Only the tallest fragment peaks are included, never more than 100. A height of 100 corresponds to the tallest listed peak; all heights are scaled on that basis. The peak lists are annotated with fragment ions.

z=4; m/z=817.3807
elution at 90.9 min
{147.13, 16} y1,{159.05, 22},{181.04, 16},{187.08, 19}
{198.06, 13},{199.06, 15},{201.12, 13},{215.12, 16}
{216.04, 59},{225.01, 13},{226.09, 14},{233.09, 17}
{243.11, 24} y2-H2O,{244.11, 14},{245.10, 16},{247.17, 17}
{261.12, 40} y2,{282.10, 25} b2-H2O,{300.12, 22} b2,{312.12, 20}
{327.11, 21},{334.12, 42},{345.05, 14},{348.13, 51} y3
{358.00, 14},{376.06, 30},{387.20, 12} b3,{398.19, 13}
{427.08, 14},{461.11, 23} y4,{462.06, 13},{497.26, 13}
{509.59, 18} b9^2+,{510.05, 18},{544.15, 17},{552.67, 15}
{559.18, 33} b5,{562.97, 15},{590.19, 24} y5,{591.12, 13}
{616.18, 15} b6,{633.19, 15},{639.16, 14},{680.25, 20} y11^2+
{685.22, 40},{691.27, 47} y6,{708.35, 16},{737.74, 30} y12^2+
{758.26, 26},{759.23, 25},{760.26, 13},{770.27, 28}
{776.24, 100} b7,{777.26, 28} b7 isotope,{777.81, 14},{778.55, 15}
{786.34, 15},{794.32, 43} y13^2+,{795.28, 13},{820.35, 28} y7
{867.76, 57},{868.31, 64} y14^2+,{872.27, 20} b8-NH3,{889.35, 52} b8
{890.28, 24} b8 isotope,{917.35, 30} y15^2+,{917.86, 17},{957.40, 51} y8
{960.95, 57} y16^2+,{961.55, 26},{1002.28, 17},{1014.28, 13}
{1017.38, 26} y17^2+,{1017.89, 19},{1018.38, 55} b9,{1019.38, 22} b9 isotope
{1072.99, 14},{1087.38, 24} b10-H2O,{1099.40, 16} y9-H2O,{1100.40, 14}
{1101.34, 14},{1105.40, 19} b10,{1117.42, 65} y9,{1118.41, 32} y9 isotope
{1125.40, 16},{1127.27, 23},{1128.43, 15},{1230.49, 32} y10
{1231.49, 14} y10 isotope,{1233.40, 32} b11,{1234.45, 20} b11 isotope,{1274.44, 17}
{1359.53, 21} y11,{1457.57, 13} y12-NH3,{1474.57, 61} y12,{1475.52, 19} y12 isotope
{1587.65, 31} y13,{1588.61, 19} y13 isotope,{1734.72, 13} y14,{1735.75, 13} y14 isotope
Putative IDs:
#1 [+57.0215]-KNSGDGC[+57.0215]LESQLSVFLDEIC[+57.0215]HETELSNK (0.25)
#2 KNSGD[+57.0215]GC[+57.0215]LESQLSVFLDEIC[+57.0215]HETELSNK (0.20)
#3 K[+57.0215]NSGDGC[+57.0215]LESQLSVFLDEIC[+57.0215]HETELSNK (0.15)
#4 something unlisted (0.40)
The doubt is over which residue is modified.

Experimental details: For digestion, trypsin was used. Fragmented by HCD. Fragment tolerance: 0.5 m/z.